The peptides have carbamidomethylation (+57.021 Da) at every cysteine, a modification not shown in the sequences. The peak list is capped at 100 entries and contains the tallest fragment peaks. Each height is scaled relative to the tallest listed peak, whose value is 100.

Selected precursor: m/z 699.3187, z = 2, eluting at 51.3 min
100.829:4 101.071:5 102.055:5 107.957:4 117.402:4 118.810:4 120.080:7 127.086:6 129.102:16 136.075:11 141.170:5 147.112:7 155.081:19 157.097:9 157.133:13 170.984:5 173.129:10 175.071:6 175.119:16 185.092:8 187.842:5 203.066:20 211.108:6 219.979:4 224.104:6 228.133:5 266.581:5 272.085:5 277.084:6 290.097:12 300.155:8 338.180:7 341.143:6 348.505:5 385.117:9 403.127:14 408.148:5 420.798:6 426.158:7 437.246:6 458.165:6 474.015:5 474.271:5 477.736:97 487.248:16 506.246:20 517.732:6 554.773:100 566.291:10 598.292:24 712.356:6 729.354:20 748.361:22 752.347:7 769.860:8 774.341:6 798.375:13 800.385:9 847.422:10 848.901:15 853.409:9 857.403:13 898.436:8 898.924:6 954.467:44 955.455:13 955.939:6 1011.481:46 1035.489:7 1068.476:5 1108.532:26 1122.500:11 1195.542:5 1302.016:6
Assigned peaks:
  102.055 immonium E
  127.086 int(PG-CO)
  136.075 immonium Y
  155.081 int(PG)
  157.097 int(SP-CO)
  175.071 a2
  175.119 y1
  185.092 int(SP)
  203.066 b2
  272.085 b3-H2O
  290.097 b3
  338.180 y2
  426.158 b5-H2O
  437.246 y3
  477.736 y8++
  506.246 y9++
  554.773 y10++
  566.291 y4
  598.292 y11++
  729.354 y5
  800.385 y6
  857.403 y7
  954.467 y8
  1011.481 y9
  1108.532 y10
Sequence: SDSPGPGAYEVYR, 99%
Formula: C61H88N16O22 | Theoretical neutral mass: 1396.6259 Da | Matched intensity: 59% | From protein: Uncharacterized protein (AXG93_684s1270, A0A176W700) | Protein positions: 199-211 | Taxon: Marchantia polymorpha | Observed mass: 1396.623 Da

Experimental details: The sample analysed here came from Marchantia polymorpha. Sample conditions: run type: fraction series; material: thallus with rhizoids; pooled conditions: Tak-1, Tak-2, Mpfer-1, Mpmri-1; extract: strong cation exchange fractionation; fraction: SCX fraction 5. Digestion enzyme: trypsin. For these measurements the instrument was Q Exactive Plus and fragmentation was done by HCD.